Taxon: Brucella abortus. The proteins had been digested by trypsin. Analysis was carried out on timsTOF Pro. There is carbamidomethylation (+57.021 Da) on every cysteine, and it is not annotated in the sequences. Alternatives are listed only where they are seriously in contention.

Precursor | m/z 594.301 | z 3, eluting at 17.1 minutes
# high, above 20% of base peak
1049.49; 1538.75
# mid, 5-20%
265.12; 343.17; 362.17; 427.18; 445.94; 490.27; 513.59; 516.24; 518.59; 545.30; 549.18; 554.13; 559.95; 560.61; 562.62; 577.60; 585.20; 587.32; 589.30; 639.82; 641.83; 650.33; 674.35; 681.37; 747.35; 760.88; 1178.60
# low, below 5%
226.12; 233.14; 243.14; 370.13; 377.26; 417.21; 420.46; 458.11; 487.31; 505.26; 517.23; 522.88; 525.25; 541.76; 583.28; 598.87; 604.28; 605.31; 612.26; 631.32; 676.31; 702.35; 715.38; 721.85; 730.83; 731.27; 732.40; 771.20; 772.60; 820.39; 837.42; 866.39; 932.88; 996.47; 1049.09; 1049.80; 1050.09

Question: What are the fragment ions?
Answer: b2-NH3+ 226.12; b2+ 243.14; internal KPYT 490.27; y12+++ 513.59; y8-H2O++ 516.24; y8++ 525.25; y4+ 545.30; internal PYTKP 587.32; y9++ 589.30; y10-NH3++ 631.32; y10++ 639.82; y5+ 674.35; b6-NH3+ 715.38; b6+ 732.40; b12++ 747.35; y12-H2O++ 760.88; y6-NH3+ 820.39; y6+ 837.42; y8+ 1049.49; y12+ 1538.75

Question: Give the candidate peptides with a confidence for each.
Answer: NKPYTKPDYEQELR
Posterior probability: 99%